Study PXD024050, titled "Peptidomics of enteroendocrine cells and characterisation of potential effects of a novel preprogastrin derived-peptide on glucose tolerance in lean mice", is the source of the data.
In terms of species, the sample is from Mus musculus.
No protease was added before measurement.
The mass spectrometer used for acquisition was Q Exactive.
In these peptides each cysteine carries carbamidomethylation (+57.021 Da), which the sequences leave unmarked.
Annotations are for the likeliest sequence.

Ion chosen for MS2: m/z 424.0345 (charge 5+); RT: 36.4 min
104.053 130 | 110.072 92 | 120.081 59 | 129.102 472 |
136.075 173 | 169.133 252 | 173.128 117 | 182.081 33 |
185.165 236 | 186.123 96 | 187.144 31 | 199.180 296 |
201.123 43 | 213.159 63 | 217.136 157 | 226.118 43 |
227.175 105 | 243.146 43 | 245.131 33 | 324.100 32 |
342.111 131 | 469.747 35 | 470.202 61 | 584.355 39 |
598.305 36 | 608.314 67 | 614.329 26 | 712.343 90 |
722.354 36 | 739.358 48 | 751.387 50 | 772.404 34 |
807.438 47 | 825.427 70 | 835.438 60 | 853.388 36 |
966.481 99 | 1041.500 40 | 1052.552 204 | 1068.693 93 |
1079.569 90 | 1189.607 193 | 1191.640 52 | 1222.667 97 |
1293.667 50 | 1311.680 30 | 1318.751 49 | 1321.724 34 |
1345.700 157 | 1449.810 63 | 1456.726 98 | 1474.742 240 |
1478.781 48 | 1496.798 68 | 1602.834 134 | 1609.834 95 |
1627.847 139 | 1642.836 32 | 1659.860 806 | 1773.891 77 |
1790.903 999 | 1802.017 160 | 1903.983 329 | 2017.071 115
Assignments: 182.08 (y1 +Y); 342.11 (y2 +C); 470.20 (y3 +K); 598.31 (y4 +K); 712.34 (y5 +N); 825.43 (y6 +I); 1052.55 (y9 +GGL); 1189.61 (y10 +H); 1345.70 (y12 +GV); 1474.74 (y13 +E); 1602.83 (y14 +K); 1659.86 (y15 +G); 1790.90 (y16 +M); 1903.98 (y17 +L); 2017.07 (y18 +L); 213.16 (b2 +VL); 324.10 (y2-H2O); 1456.73 (y13-H2O); 1642.84 (y15-NH3); 185.17 (a2); 186.12 (int. GK); 199.18 (int. LL-CO); 217.14 (int. LM-CO); 227.18 (int. LL); 243.15 (int. NK); 245.13 (int. LM); 104.05 (imm(M)); 110.07 (imm(H)); 136.08 (imm(Y))
Best hit: VLLMGKEGVHGGLINKKCY [0.99]
Modified residues: only the fixed ones | Calculated monoisotopic mass: 2115.1333 Da | Intensity explained: 65% | Backbone bonds with an ion: 15 of 18 | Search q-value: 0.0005 | Protein match: Profilin-1 (Pfn1, P62962) | Protein positions: 111-129